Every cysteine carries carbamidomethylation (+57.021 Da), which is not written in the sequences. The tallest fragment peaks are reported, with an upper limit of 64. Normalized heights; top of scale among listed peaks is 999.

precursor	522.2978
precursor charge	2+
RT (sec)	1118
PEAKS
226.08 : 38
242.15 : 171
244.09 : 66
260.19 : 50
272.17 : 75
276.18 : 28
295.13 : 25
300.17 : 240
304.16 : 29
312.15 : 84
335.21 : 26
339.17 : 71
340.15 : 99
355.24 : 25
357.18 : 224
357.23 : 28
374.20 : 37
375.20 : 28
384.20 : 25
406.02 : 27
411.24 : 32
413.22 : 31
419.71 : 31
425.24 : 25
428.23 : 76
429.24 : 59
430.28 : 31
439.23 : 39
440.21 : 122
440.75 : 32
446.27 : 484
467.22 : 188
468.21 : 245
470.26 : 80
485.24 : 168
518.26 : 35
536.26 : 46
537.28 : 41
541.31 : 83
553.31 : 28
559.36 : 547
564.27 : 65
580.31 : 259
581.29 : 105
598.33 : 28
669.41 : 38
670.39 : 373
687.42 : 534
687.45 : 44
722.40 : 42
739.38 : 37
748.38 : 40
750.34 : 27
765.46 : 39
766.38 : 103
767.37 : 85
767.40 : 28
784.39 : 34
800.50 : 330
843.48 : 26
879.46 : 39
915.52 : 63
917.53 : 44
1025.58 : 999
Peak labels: 559.36 [y4], 687.42 [y5], 446.27 [y3], 670.39 [y5-NH3], 800.50 [y6], 580.31 [b5-H2O], 468.21 [b4-NH3], 300.17 [internal IW], 357.18 [b3], 467.22 [b4-H2O], 242.15 [internal LQ], 485.24 [b4], 581.29 [b5-NH3], 766.38 [b6-H2O], 340.15 [b3-NH3], 767.37 [b6-NH3], 541.31 [internal LQIW], 470.26 [internal DLQI], 428.23 [internal QIW], 339.17 [b3-H2O], 244.09 [b2], 915.52 [y7], 429.24 [y3-NH3], 260.19 [y2], 879.46 [b7-H2O], 226.08 [b2-H2O], 784.39 [b6], 598.33 [b5]
Candidate: QDLQIWIK
Probability correct: 99%
Other candidates: n/a
Formula: C49H78N12O13; Calculated monoisotopic mass: 1042.5811 Da; Error: -0.1 ppm; Share of listed intensity explained: 67%; Bond coverage: 6 of 7; Protein: Serine/threonine-protein kinase TOR1 (TOR1, P35169); Residues: 1599-1606; Taxon: Saccharomyces cerevisiae; Residues whose order the peaks leave open: I7-K8

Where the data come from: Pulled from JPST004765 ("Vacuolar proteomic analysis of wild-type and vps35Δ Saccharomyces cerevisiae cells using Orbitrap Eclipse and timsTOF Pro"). Material from Saccharomyces cerevisiae was analysed. Recorded for this sample: strain: BY4741; material: isolated vacuoles; genotype: wild type; time: stationary phase. Digestion: trypsin.